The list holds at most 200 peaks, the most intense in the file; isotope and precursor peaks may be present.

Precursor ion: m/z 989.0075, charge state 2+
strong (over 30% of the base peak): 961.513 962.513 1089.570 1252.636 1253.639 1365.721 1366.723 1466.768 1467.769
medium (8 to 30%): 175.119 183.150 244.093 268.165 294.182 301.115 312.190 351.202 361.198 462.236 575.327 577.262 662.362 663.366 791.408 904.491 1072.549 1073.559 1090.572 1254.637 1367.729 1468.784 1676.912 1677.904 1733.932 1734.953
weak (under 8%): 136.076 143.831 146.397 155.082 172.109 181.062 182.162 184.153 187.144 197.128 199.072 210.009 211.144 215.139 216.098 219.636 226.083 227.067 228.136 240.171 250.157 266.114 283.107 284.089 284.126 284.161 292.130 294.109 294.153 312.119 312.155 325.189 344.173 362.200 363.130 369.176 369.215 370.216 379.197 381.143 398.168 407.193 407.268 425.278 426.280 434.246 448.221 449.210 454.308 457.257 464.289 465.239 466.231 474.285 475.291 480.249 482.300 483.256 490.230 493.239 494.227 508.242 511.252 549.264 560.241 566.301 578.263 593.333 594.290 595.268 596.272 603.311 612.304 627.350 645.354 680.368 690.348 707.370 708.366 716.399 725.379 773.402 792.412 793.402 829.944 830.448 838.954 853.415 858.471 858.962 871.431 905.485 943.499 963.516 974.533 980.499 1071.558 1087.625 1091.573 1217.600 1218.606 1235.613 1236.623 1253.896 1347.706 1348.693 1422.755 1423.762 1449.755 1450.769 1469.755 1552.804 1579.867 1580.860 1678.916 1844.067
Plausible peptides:
1. NEGPLTLYQGLESTLWR 99%
Mods: none; Elemental formula: C89H137N23O28; Calculated mass: 1976.0003 Da; Error: +0.1 ppm; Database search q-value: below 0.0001; Taxon: Gibberella zeae; Precursor neutral mass: 1976.000 Da; Order taken from the database: N1-E2
Peaks accounted for:
Y immonium	136.08
int GP	155.08
y1	175.12
int PL-28	183.15
int PL-28 isotope	184.15
int LT-28	187.14
int LT-18	197.13
int PL	211.14
int LT	215.14
a2	216.10
b2-18	226.08
b2-17	227.07
b2	244.09
int EGP-18	266.11
int GPL	268.17
b3-18	283.11
b3-17	284.09
int EGP	284.13
int YQ	292.13
b3	301.12
y2-17	344.17
y2	361.20
y2 isotope	362.20
int GPLT	369.22
int GPLT isotope	370.22
b4-17	381.14
b4	398.17
int PLTL	425.28
int PLTL isotope	426.28
y3-17	457.26
int LYQG	462.24
y3	474.29
y3 isotope	475.29
a5	483.26
b5-18	493.24
b5-17	494.23
b5	511.25
y4	575.33
b6-18	594.29
b6-17	595.27
b6-17 isotope	596.27
b6	612.30
y5	662.36
y5 isotope	663.37
b7-18	707.37
b7-17	708.37
int PLTLYQ	716.40
b7	725.38
y6-18	773.40
y6	791.41
y6 isotope	792.41
y14-18^2	829.94
y14-17^2	830.45
y14^2	838.95
y15-18^2	858.47
y15-17^2	858.96
y7	904.49
y8-18	943.50
y8	961.51
y8 isotope	962.51
y8 2nd isotope	963.52
precursor-17^2	980.50
y9-18	1071.56
y9-17	1072.55
y9-17 isotope	1073.56
y9	1089.57
y9 isotope	1090.57
y9 2nd isotope	1091.57
y10-17	1235.61
y10-17 isotope	1236.62
y10	1252.64
y10 isotope	1253.64
y10 2nd isotope	1254.64
y11-18	1347.71
y11	1365.72
y11 isotope	1366.72
y11 2nd isotope	1367.73
y12-17	1449.76
y12-17 isotope	1450.77
y12	1466.77
y12 isotope	1467.77
y12 2nd isotope	1468.78
y13	1579.87
y13 isotope	1580.86
y14	1676.91
y14 isotope	1677.90
y14 2nd isotope	1678.92
y15	1733.93

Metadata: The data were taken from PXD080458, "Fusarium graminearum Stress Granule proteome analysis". The sample under study is from Fusarium graminearum. Sample details: extract: stress granule-enriched fraction. Protease for the digest: trypsin. Measured on Q Exactive.